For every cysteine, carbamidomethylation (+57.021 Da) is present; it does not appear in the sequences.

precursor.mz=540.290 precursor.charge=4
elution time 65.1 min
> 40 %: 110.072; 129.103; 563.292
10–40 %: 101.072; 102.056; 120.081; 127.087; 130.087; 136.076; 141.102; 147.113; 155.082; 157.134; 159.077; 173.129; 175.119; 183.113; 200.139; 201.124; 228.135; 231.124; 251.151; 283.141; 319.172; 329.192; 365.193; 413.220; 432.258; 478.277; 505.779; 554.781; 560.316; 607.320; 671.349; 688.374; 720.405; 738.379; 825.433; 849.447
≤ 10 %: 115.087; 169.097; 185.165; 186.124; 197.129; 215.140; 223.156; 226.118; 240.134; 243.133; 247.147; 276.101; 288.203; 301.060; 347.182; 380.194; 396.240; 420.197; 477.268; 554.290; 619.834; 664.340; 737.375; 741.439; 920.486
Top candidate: NLHLELEALN[Deamidated]GKHQQISGR (prob. 0.99)
Molecular formula: C92H152N30O30; Explained intensity: 59%; Cleavages seen: 16 of 18; Protein: Intersectin-2 (ITSN2, Q9NZM3); Species: Homo sapiens; Residues the ladder does not order: N1-L2, S17-G18
Fragment assignments: 175.119 (y1) | 319.172 (y3) | 432.258 (y4) | 560.316 (y5) | 688.374 (y6) | 825.433 (y7) | 413.220 (y7^2+) | 477.268 (y8^2+) | 505.779 (y9^2+) | 563.292 (y10^2+) | 619.834 (y11^2+) | 228.135 (b2) | 365.193 (b3) | 478.277 (b4) | 607.320 (b5) | 720.405 (b6) | 849.447 (b7) | 920.486 (b8) | 671.349 (y6-NH3) | 554.290 (y10-H2O^2+) | 554.781 (y10-NH3^2+) | 347.182 (b3-H2O) | 200.139 (a2) | 173.129 (IS-CO internal) | 183.113 (IS-H2O internal) | 186.124 (GK internal) | 201.124 (IS internal) | 215.140 (LE-CO internal) | 223.156 (LH-CO internal) | 243.133 (LE internal) | 251.151 (LH internal) | 380.194 (HLE internal) | 101.072 (imm(Q)) | 102.056 (imm(E)) | 110.072 (imm(H))

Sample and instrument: The sample is from Homo sapiens. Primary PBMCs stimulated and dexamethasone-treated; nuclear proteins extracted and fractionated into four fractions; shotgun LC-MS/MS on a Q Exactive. Sample details: material: peripheral blood mononuclear cells; treatment: inflammatory stimulation plus dexamethasone; extract: nuclear proteins; method: Q Exactive LC-MS/MS. The proteins underwent trypsin digestion. Which fragmentation method? HCD.